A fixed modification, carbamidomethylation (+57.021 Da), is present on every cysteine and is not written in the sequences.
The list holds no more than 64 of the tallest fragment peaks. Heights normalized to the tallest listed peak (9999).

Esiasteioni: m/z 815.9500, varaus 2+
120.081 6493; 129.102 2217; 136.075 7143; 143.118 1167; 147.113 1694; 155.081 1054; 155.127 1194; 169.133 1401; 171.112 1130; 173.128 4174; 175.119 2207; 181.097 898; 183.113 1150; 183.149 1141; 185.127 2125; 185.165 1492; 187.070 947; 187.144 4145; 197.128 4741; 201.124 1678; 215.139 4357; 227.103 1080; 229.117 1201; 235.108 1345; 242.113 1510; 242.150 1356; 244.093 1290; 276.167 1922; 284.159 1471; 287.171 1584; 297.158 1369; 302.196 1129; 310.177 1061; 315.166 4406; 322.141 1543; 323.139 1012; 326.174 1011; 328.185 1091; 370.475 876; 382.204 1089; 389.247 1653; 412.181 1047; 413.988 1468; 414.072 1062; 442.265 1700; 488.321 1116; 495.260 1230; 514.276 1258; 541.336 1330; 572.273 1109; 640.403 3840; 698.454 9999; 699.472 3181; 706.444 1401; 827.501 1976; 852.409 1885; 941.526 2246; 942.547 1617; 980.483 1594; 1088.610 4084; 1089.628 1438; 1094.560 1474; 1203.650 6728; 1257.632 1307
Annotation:
m/z 120.081: F immonium
m/z 173.128: a2
m/z 175.119: y1
m/z 183.113: b2-H2O
m/z 201.124: b2
m/z 276.167: y2
m/z 287.171: a4
m/z 297.158: b4-H2O
m/z 315.166: b4
m/z 389.247: y3
m/z 488.321: y4
m/z 698.454: y6
m/z 827.501: y7
m/z 941.526: y8
m/z 1088.610: y9
m/z 1203.650: y10
Rank 1: LSGGIDFNQ[Deamidated]PLVITR (fairly high, 90%)
Mods: deamidation on Q9
Chemical formula: C73H119N19O23
Calculated mass: 1629.8726 Da
Species: Homo sapiens

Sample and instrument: This one is from Homo sapiens. Sample conditions: material: ectopic endometriotic stromal cells; method: SILAC spike-in standard, Q Exactive LC-MS/MS. Digested with trypsin. MS/MS fragmentation: HCD.